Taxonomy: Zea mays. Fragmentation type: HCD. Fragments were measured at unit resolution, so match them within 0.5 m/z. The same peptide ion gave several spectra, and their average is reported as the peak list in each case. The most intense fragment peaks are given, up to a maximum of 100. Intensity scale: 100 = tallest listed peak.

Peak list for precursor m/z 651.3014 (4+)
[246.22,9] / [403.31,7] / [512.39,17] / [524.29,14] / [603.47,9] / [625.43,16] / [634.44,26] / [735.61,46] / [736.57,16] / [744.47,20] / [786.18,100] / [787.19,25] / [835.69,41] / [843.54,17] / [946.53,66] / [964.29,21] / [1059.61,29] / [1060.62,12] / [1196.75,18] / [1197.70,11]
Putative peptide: IC(cam)GSEEGAEVTTTAHIHDENLYR, probability 90%
Monoisotopic mass: 2601.1765 Da; Explained intensity: 76%; Bonds covered: 8 of 22; Stretches of unproven order: I1-E6, G7-E9, H17-R23
Fragment annotation:
786.18  y13++
946.53  y7
735.61  y12++
835.69  y14++
1059.61  y8
634.44  y10++
964.29  y17++
1196.75  y9
524.29  y13+++
1060.62  y8 isotope
1197.70  y9 isotope
246.22  a2